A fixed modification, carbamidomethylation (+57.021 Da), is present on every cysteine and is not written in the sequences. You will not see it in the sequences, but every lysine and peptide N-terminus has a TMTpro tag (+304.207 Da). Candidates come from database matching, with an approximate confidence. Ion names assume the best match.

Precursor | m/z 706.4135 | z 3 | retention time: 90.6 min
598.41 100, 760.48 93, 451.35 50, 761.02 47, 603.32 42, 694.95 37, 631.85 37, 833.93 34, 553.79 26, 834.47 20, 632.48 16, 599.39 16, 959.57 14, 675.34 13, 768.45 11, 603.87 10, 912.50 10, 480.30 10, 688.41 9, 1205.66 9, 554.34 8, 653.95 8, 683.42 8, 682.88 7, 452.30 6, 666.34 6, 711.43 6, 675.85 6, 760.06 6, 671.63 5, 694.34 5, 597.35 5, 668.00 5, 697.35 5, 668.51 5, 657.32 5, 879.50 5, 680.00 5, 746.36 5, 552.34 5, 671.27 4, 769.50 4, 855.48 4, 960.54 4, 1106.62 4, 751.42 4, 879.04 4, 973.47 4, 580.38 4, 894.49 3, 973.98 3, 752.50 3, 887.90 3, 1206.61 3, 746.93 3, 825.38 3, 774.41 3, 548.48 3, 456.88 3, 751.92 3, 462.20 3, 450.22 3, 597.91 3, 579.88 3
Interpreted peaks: 451.35 = y1 +K; 598.41 = y2 +F; 711.43 = y3 +I; 768.45 = y4 +G; 855.48 = y5 +S; 912.50 = y6 +G; 579.88 = y8++ +FV; 959.57 = b7; 480.30 = b7++; 1106.62 = b8 +F; 553.79 = b8++; 1205.66 = b9 +V; 631.85 = b10++ +G; 675.34 = b11++ +S; 760.48 = b13++ +GI; 833.93 = b14++ +F; 894.49 = y6-H2O; 694.95 = b12-H2O++; 603.32 = b9++ or b3; 452.30 = y1 13C; 599.39 = y2 13C; 769.50 = y4 13C; 960.54 = b7 13C; 1206.61 = b9 13C
Sequence: QLGAEGVFVGSGIFK (prob. 99%)
Monoisotopic mass: 2116.2178 Da
Matched intensity: 67%
Backbone bonds with an ion: 8 of 14
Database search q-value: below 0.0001
Organism: Streptomyces formicae
Order not shown by the fragments: Q1-V7

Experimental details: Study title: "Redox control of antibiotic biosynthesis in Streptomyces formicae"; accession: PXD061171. Sample origin: Streptomyces formicae. Sample details: material: whole-cell biomass; medium: SFM agar; time: 5 days growth. The protease used was trypsin. Note that the data were acquired on Orbitrap Eclipse with CID fragmentation. Fragments were measured at unit resolution, so match them within 0.5 m/z.